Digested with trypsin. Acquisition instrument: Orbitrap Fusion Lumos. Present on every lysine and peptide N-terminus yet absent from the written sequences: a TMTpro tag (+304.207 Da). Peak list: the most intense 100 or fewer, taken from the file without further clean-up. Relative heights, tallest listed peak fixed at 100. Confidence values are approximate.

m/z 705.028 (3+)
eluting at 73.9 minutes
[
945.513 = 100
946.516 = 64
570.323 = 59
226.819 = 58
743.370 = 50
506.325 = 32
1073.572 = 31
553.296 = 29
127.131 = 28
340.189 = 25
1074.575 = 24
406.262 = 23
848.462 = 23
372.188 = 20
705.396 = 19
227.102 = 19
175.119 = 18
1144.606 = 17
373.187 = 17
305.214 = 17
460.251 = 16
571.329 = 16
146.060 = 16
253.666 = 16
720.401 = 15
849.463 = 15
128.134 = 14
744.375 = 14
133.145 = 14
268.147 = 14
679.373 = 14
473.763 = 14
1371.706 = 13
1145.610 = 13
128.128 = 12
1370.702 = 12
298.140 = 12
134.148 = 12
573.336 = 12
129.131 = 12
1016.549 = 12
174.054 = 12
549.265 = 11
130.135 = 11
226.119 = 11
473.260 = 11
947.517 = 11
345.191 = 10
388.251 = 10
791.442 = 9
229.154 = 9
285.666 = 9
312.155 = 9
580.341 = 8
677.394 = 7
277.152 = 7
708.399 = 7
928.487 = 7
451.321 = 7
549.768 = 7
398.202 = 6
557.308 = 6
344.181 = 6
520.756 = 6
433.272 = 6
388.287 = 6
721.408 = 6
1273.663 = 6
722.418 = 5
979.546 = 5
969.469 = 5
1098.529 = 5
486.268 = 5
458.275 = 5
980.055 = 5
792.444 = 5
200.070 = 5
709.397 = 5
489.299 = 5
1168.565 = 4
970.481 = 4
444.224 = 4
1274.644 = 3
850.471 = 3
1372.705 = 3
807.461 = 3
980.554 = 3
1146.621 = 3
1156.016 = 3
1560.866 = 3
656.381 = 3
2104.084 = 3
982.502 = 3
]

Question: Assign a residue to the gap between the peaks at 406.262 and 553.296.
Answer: The match is methionine (M) with oxidation: gap 147.034, residue mass 147.035.

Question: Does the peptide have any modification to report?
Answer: Yes. Reportable: oxidation on M2 and oxidation to kynurenine on W3.

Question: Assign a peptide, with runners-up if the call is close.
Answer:
1. TM(+15.99)W(+3.99)PEAGAPGAFIAVDR [probable]

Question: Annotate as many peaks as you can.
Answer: [(175.119, "y(1)"), (460.251, "y(4)"), (573.336, "y(5)"), (720.401, "y(6)"), (791.442, "y(7)"), (848.462, "y(8)"), (945.513, "y(9)"), (473.260, "y(9)²⁺"), (1016.549, "y(10)"), (1073.572, "y(11)"), (1144.606, "y(12)"), (1273.663, "y(13)"), (1370.702, "y(14)"), (406.262, "b(1)"), (553.296, "b(2)"), (743.370, "b(3)"), (969.469, "b(5)"), (1168.565, "b(8)"), (372.188, "y(3)-NH3"), (928.487, "y(9)-NH3"), (489.299, "b(2)-CH4SO"), (679.373, "b(3)-CH4SO"), (226.119, "internal GAP"), (227.102, "internal PE"), (298.140, "internal PEA"), (373.187, "internal PGAF"), (486.268, "internal PGAFI"), (557.308, "internal PGAFIA"), (305.214, "tag ion"), (127.131, "reporter ion"), (128.128, "reporter ion"), (128.134, "reporter ion"), (129.131, "reporter ion"), (130.135, "reporter ion"), (133.145, "reporter ion"), (134.148, "reporter ion"), (721.408, "y(6) 13C"), (722.418, "y(6) 13C2"), (744.375, "b(3) 13C"), (792.444, "y(7) 13C"), (849.463, "y(8) 13C"), (850.471, "y(8) 13C2"), (946.516, "y(9) 13C"), (947.517, "y(9) 13C2"), (1074.575, "y(11) 13C"), (1145.610, "y(12) 13C"), (1146.621, "y(12) 13C2"), (1371.706, "y(14) 13C"), (1372.705, "y(14) 13C2")]

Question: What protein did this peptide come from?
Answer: EF-hand domain-containing protein (Bd2723, Q6MJP7), residues 246 to 262.